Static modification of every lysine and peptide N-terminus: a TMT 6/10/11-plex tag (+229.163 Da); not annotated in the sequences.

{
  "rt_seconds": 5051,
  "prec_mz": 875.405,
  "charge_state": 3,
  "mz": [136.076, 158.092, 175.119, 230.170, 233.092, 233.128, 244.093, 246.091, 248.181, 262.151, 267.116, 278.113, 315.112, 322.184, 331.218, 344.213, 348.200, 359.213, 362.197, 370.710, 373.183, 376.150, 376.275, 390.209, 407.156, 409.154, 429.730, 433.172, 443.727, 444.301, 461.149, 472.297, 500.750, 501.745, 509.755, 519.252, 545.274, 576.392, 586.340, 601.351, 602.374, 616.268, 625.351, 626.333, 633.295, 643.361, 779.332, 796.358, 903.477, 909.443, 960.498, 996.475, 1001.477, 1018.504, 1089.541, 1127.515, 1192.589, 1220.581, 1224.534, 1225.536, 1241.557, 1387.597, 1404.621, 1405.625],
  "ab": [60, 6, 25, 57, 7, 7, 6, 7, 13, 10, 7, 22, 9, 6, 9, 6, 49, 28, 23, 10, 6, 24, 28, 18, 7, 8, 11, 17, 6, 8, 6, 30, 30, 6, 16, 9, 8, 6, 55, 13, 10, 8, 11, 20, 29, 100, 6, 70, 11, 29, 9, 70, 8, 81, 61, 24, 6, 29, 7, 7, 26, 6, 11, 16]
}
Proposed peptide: EINGPYDAMYNMSIYNEQSR
Confidence in the match: 99%
Not ruled out: -
Modifications: only the fixed ones; Chemical formula: C110[13C]4H171N28[15N]O38S2; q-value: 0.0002; Residues the ladder does not order: P5-Y6
Ions assigned: immonium Y (136.08), y1-NH3 (158.09), y1 (175.12), tag ion (230.17), int(NE) (244.09), int(NM) (246.09), y2 (262.15), int(YN) (278.11), a1 (331.22), b1 (359.21), y3-NH3 (373.18), int(PYD) (376.15), y3 (390.21), int(YNE) (407.16), int(MYN) (409.15), int(GPYD) (433.17), a2 (444.30), b2 (472.30), y4 (519.25), b3 (586.34), y5-NH3 (616.27), b4-H2O (625.35), b4-NH3 (626.33), y5 (633.30), b4 (643.36), y6-NH3 (779.33), y6 (796.36), b6 (903.48), y7 (909.44), y8 (996.48), b7-NH3 (1001.48), b7 (1018.50), b8 (1089.54), y9 (1127.52), a9 (1192.59), b9 (1220.58), y10-NH3 (1224.53), y10-NH3 isotope (1225.54), y10 (1241.56), y11-NH3 (1387.60), y11 (1404.62), y11 isotope (1405.63)

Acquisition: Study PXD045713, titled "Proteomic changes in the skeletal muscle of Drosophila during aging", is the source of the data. The sample under study is from Drosophila melanogaster. The peptides come from proteins digested with trypsin. Spectra were acquired by HCD fragmentation; the instrument was Orbitrap Fusion.